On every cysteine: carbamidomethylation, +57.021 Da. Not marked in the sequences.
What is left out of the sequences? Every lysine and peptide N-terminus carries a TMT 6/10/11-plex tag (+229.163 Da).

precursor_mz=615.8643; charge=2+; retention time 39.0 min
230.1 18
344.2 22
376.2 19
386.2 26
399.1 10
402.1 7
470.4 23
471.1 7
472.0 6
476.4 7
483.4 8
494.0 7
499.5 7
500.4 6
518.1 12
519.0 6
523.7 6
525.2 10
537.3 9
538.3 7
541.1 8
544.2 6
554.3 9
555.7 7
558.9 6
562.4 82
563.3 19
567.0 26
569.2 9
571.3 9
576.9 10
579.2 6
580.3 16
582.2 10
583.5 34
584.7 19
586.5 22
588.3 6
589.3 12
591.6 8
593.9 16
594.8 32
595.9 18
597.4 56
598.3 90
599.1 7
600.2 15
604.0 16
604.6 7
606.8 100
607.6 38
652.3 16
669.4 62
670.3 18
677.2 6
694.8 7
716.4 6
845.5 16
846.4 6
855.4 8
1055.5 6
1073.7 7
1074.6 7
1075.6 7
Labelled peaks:
y1 +K: 376.2
y3 +GE: 562.4
y6 +PAD: 845.5
b1 +R: 386.2
b2 +P: 483.4
b3 +A: 554.3
b4 +D: 669.4
b6 +GE: 855.4
b3-NH3: 537.3
precursor-H2O++: 606.8
y3 M+1: 563.3
b4 M+1: 670.3
y6 M+1: 846.4
Peptide: RPADGEK (0.90)
Formula: C47[13C]8H93N13[15N]2O16
Calculated monoisotopic mass: 1229.7134 Da
Error: +0.5 ppm
Explained intensity: 34%
Bonds covered: 5 of 6
Source protein: Trafficking protein particle complex subunit 8 (TRAPPC8, Q9Y2L5)
Protein positions: 684-690
Organism: Homo sapiens
Residues the ladder does not order: G5-E6

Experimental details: The sample analysed here came from Homo sapiens. Digestion enzyme: trypsin. Instrument: Orbitrap Fusion (fragmentation by CID). Low-resolution MS/MS; allow 0.5 m/z on fragment masses.